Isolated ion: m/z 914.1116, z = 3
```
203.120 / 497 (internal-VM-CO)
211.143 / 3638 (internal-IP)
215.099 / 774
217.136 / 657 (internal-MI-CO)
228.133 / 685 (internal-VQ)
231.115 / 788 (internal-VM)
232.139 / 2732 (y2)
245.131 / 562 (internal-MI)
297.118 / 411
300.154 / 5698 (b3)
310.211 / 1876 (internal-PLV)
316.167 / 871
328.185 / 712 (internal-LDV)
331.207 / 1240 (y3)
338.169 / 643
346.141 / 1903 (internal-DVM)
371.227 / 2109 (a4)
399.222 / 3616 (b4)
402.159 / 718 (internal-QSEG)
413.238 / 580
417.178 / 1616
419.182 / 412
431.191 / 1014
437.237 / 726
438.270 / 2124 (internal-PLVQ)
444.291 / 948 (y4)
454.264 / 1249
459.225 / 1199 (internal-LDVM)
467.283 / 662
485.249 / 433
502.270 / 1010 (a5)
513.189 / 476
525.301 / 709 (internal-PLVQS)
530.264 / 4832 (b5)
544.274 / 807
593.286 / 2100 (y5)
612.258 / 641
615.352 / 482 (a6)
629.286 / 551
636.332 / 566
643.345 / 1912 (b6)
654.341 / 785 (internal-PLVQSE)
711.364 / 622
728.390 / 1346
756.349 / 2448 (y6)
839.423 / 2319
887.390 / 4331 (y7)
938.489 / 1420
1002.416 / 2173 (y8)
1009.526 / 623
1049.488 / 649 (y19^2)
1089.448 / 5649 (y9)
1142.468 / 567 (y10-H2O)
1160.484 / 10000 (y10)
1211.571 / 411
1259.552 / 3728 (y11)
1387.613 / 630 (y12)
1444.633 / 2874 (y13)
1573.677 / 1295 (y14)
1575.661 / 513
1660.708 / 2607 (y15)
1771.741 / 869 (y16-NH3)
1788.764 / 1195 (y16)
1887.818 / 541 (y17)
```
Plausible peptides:
* ALDVMIPLVQSEGQVASDMYC[+45.9877]LVGR 90%
Neutral mass: 2739.313 Da

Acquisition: organism=Canis lupus familiaris. Digestion enzyme: trypsin. The mass spectrometer was Q Exactive.